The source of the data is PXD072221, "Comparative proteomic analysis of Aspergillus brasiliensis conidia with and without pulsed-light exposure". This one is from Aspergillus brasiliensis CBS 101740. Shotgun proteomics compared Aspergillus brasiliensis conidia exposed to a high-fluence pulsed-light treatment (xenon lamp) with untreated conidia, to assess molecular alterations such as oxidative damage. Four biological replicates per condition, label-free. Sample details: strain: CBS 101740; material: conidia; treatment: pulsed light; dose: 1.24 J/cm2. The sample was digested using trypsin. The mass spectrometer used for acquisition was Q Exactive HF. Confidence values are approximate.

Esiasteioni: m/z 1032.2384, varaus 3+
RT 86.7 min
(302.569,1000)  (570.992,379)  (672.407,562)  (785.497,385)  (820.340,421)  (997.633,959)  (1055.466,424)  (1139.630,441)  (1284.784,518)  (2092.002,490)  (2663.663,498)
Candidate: ILVDLAQQQDKEVGDGTTSVVLIAAELLR (tentative)
Precursor neutral mass: 3093.693 Da
Marked peaks:
(302.569,1000)[unknown]  (570.992,379)[unknown]  (672.407,562)[y6]  (785.497,385)[y7]  (820.340,421)[unknown]  (997.633,959)[y9]  (1055.466,424)[unknown]  (1139.630,441)[unknown]  (1284.784,518)[y12]  (2092.002,490)[unknown]  (2663.663,498)[unknown]